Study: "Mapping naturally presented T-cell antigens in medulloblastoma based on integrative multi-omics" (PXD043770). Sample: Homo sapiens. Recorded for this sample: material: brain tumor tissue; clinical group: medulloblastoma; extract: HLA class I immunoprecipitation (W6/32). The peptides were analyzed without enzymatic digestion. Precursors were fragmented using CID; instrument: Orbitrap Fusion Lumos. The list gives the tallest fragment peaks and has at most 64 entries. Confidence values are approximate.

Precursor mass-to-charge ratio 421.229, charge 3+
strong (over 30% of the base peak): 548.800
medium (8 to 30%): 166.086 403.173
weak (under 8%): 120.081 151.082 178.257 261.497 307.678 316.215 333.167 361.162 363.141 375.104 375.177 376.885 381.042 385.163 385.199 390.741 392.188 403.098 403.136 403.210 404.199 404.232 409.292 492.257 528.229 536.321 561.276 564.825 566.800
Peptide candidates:
1. RFQEKFFIF (good)
Mods: none; Molecular formula: C64H88N14O13; Matched intensity: 62%; Backbone bonds with an ion: 3 of 8; Protein match: E3 SUMO-protein ligase PIAS2 (PIAS2, O75928); Protein's organism: Homo sapiens; Stretches of unproven order: R1-E4, K5-F7
Fragment annotation: [(120.081, "Imm-F"), (166.086, "y1"), (492.257, "b7^2"), (536.321, "int KFFI"), (548.800, "b8^2"), (561.276, "b4")]